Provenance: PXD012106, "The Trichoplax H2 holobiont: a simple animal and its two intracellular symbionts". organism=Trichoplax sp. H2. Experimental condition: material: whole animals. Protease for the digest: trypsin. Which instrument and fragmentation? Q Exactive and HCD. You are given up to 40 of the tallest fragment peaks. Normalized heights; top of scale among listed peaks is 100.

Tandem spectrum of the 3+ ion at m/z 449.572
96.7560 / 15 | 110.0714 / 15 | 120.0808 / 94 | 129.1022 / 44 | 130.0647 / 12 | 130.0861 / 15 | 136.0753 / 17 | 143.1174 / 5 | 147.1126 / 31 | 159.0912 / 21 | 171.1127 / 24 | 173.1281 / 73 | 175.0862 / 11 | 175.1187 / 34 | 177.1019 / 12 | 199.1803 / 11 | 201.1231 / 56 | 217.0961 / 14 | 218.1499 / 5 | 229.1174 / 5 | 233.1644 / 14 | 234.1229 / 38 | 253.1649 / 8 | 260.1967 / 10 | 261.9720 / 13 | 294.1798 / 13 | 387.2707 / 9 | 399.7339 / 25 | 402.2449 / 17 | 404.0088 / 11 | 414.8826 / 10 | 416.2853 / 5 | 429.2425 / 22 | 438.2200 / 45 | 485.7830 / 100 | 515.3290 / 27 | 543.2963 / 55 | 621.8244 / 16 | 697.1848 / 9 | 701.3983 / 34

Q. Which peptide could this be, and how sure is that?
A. NFDLRPGC[Carbamidomethyl]IVR (confidence 99%)

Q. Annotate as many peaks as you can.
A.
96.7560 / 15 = none | 110.0714 / 15 = none | 120.0808 / 94 = immonium F | 129.1022 / 44 = none | 130.0647 / 12 = none | 130.0861 / 15 = none | 136.0753 / 17 = none | 143.1174 / 5 = none | 147.1126 / 31 = none | 159.0912 / 21 = none | 171.1127 / 24 = none | 173.1281 / 73 = none | 175.0862 / 11 = none | 175.1187 / 34 = y1 | 177.1019 / 12 = none | 199.1803 / 11 = none | 201.1231 / 56 = none | 217.0961 / 14 = none | 218.1499 / 5 = none | 229.1174 / 5 = none | 233.1644 / 14 = none | 234.1229 / 38 = a2 | 253.1649 / 8 = none | 260.1967 / 10 = none | 261.9720 / 13 = none | 294.1798 / 13 = none | 387.2707 / 9 = y3 | 399.7339 / 25 = none | 402.2449 / 17 = none | 404.0088 / 11 = none | 414.8826 / 10 = none | 416.2853 / 5 = none | 429.2425 / 22 = y7++ | 438.2200 / 45 = none | 485.7830 / 100 = y8++ | 515.3290 / 27 = none | 543.2963 / 55 = y9++ | 621.8244 / 16 = none | 697.1848 / 9 = none | 701.3983 / 34 = none

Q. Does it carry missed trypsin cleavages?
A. The peptide contains none.